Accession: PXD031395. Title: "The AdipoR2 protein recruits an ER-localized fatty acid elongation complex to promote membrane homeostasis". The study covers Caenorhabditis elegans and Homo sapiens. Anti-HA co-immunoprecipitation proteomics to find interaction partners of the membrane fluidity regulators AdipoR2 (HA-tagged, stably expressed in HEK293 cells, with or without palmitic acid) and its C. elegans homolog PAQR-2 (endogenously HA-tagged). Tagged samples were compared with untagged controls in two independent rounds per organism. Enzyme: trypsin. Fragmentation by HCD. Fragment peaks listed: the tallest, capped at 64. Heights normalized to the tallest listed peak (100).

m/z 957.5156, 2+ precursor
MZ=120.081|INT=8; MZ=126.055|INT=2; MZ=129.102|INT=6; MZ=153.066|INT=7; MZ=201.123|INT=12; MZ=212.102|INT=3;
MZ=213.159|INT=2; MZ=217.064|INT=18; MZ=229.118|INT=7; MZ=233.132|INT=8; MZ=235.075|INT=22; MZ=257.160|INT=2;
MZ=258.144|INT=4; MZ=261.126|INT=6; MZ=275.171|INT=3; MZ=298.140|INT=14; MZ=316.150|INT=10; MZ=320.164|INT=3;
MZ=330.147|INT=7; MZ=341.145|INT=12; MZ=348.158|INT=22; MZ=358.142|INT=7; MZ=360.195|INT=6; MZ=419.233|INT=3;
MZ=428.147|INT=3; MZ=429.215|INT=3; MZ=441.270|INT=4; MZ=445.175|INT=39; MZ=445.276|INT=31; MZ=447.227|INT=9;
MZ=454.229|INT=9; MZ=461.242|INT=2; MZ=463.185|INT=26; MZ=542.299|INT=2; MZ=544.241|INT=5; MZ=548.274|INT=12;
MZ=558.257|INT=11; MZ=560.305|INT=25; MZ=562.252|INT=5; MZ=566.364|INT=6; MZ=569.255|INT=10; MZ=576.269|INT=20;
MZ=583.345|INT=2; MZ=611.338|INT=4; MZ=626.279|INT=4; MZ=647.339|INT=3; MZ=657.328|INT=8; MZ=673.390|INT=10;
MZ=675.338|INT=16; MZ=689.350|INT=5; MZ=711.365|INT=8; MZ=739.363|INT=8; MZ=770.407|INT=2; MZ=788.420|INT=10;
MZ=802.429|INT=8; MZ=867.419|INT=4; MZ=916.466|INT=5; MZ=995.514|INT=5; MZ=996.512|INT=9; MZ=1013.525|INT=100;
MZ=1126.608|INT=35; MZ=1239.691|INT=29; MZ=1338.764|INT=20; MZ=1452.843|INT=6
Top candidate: DLSM(ox)IVLLPNEIDGLQK (confidence 99%)
Modified residues: oxidation on M4; Elemental formula: C84H144N20O28S; Calculated mass: 1913.0180 Da; Share of listed intensity explained: 86%; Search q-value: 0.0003; Measured neutral mass: 1913.017 Da; Residues the ladder does not order: D1-L2, G14-L15, Q16-K17
Marked peaks:
129.102 y1-H2O
201.123 a2
212.102 int PN
213.159 int IV
217.064 int SM(ox)-H2O
229.118 b2
233.132 int M(ox)I-CO
235.075 int SM(ox)
257.160 y2-H2O
258.144 y2-NH3
261.126 int M(ox)I
275.171 y2
298.140 b3-H2O
316.150 b3
330.147 int LSM(ox)-H2O
341.145 int PNE
348.158 int LSM(ox)
360.195 int M(ox)IV
445.175 b4-H2O
445.276 y4
447.227 int SM(ox)IV
454.229 int LPNE
461.242 int LSM(ox)I
463.185 b4
548.274 a5
558.257 b5-H2O
560.305 y5
569.255 int PNEID
576.269 b5
611.338 b6-CH4SO
626.279 int PNEIDG
647.339 a6
657.328 b6-H2O
673.390 y6
675.338 b6
770.407 b7-H2O
788.420 b7
802.429 y7
916.466 y8
995.514 y9-H2O
1013.525 y9
1126.608 y10
1239.691 y11
1338.764 y12